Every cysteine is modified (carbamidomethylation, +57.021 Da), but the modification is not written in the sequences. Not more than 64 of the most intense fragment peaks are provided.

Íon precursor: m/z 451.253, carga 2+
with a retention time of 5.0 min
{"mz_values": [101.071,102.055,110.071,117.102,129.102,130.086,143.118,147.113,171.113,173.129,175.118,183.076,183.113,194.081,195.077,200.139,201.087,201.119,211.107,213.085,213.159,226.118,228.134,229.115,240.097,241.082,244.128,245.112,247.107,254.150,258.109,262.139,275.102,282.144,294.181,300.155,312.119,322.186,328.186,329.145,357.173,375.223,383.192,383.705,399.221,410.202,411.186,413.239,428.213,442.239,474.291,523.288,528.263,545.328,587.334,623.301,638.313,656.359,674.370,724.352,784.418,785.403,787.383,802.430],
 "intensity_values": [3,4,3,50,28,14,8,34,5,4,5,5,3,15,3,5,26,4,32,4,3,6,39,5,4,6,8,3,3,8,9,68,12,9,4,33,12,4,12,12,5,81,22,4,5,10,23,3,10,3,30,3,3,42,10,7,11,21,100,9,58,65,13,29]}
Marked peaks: y1 = 147.113 | y2 = 262.139 | y3 = 375.223 | y4 = 474.291 | y5 = 545.328 | y6 = 674.370 | y7 = 802.430 | b2 = 228.134 | b3 = 357.173 | b4 = 428.213 | y1-H2O = 129.102 | y1-NH3 = 130.086 | y2-H2O = 244.128 | y2-NH3 = 245.112 | y6-H2O = 656.359 | y7-H2O = 784.418 | y7-NH3 = 785.403 | b2-NH3 = 211.107 | b4-H2O = 410.202 | b4-NH3 = 411.186 | a2 = 200.139 | internal AV-CO = 143.118 | internal AV = 171.113 | internal EA-H2O = 183.076 | internal EA = 201.087 | internal VL = 213.159 | internal QE-H2O = 240.097 | internal QE = 258.109 | internal EAV-H2O = 282.144 | internal EAV = 300.155 | internal VLD = 328.186 | internal QEA = 329.145 | internal AVLD = 399.221 | internal EAVL = 413.239 | imm Q = 101.071 | imm E = 102.055
Peptide candidates:
  VQEAVLDK - 0.99
Mods: none
Chemical formula: C39H68N10O14
Share of listed intensity explained: 78%
Bond coverage: 7 of 7
Neutral mass: 900.491 Da
Residues whose order the peaks leave open: none

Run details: Proteins were proteolysed with trypsin. Source instrument: Orbitrap Fusion Lumos.